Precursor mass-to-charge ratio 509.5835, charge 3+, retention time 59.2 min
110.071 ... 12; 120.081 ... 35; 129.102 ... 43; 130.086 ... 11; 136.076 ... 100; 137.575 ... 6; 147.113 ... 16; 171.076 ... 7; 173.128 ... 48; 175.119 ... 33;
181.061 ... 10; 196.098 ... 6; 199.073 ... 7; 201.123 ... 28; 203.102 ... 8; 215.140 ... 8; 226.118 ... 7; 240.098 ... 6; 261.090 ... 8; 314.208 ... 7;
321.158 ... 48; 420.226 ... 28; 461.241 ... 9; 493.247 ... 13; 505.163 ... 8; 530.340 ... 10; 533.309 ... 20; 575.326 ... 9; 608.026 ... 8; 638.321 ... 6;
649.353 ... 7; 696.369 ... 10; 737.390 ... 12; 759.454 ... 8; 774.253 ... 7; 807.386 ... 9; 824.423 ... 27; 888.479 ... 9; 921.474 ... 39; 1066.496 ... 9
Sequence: SILEGSDEYLVC(+71.04)K
Certainty: strong, 90%
Also possible: none found
Mods: propionamide on C12
Matched intensity: 52%
Cleavages seen: 7 of 12
Observed mass: 1525.729 Da
Order taken from the database: S1-I2, E4-E8
Interpreted peaks: 136.076 -> imm(Y) | 173.128 -> a2 | 321.158 -> y2 | 129.102 -> y1-H2O | 420.226 -> y3 | 201.123 -> b2 | 533.309 -> y4 | 147.113 -> y1 | 130.086 -> y1-NH3 | 696.369 -> y5 | 1066.496 -> y9-H2O | 314.208 -> b3

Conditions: The sample comes from Arabidopsis thaliana. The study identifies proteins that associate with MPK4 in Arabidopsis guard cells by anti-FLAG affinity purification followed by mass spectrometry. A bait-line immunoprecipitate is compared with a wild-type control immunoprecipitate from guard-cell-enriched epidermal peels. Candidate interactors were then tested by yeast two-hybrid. Sample conditions: treatment: bait: anti-FLAG immunoprecipitation; extract: anti-FLAG immunoprecipitate. The digestion used trypsin. Data were collected with HCD fragmentation on Q Exactive.